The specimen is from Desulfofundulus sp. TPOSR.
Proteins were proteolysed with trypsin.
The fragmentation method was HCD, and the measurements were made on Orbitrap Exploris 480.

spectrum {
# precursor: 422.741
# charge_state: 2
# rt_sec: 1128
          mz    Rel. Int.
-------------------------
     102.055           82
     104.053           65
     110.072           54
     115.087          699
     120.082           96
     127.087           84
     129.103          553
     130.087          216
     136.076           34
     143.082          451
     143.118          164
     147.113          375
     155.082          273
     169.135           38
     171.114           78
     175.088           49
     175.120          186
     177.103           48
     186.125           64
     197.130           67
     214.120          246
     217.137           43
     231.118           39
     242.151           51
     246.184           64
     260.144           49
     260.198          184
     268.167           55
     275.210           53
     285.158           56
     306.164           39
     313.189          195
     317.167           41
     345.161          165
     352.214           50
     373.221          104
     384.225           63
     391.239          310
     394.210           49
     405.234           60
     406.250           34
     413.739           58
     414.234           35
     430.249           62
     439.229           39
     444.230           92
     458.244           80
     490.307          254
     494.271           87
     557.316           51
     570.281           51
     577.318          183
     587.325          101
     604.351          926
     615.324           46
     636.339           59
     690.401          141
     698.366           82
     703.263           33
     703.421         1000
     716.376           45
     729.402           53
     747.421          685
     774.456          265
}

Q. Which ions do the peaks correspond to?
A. {"747.421": "y7+", "129.103": "y1-H2O+", "147.113": "y1+", "155.082": "b2+", "130.087": "y1-NH3+", "577.318": "y5+", "690.401": "y6+", "127.087": "a2+", "698.366": "b7+", "104.053": "M immonium", "413.739": "precursor-H2O++", "285.158": "int LGN", "268.167": "b3+", "275.210": "y2+", "439.229": "b5+", "406.250": "y3+"}

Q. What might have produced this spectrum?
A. PGLGNMKK (prob. 99%)

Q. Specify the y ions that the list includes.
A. y1, y2, y3, y5, y6 and y7.

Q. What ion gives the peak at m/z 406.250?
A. The peak at m/z 406.250 is assigned to y3+, which represents the last 3 residues (MKK), charge 1+.